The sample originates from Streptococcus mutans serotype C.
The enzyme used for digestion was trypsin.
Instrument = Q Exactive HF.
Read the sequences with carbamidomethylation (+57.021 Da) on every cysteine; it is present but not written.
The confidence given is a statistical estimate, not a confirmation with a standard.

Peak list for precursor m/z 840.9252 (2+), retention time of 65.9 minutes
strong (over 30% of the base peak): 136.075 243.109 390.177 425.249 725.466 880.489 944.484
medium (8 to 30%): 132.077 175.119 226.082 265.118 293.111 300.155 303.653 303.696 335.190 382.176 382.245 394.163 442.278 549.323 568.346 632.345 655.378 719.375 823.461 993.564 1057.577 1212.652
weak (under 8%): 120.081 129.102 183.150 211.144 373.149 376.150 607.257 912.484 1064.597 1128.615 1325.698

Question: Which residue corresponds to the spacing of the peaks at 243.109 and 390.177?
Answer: Spacing 147.068 -> phenylalanine (F), residue mass 147.068.

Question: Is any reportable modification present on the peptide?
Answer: Yes, modified as follows: oxidation on M12.

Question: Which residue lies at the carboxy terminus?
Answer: K, lysine.

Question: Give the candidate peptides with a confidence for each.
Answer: NQFYALPQSPQM(ox)LK
Posterior probability: 99%

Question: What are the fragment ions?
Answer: {"Imm-F": 120.081, "y1-H2O": 129.102, "Imm-Y": 136.075, "b2-NH3": 226.082, "b2": 243.109, "b3-NH3": 373.149, "internal-FYA": 382.176, "b3": 390.177, "y5-CH4SO": 568.346, "b5-NH3": 607.257, "y5": 632.345, "y6-CH4SO": 655.378, "y6": 719.375, "y8-CH4SO": 880.489, "y8": 944.484, "y9": 1057.577, "y10": 1128.615}

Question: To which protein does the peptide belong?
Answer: Aspartate--tRNA(Asp/Asn) ligase (aspS1, Q8DSG3), residues 186 to 199.

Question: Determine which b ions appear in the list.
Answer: b2 and b3.